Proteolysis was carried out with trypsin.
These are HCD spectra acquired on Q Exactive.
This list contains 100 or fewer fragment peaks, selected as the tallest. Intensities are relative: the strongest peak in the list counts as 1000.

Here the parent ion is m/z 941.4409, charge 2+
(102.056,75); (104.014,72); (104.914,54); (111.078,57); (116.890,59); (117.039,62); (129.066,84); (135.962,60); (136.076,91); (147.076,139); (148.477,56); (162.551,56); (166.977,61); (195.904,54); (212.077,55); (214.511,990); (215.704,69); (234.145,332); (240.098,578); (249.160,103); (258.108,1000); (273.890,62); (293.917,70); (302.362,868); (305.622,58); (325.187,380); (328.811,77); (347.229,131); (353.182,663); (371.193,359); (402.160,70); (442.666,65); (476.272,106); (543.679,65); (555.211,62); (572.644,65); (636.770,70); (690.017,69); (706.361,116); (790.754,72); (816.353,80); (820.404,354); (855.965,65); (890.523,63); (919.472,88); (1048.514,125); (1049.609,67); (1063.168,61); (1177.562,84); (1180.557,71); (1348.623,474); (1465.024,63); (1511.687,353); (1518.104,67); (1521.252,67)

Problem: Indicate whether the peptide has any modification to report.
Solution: Nope.

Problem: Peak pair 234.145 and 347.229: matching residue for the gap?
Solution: The separation is 113.084, consistent with leucine or isoleucine (L/I) at residue mass 113.084.

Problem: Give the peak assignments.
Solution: 102.056 a1; 136.076 immonium Y; 234.145 y2; 240.098 b2-H2O; 258.108 b2; 347.229 y3; 353.182 b3-H2O; 371.193 b3; 476.272 y4; 706.361 y6; 816.353 b7-H2O; 820.404 y7; 919.472 y8; 1048.514 y9; 1177.562 y10; 1348.623 y12; 1511.687 y13

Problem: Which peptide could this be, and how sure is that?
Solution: EQIYGNEEVNTEEISK - confident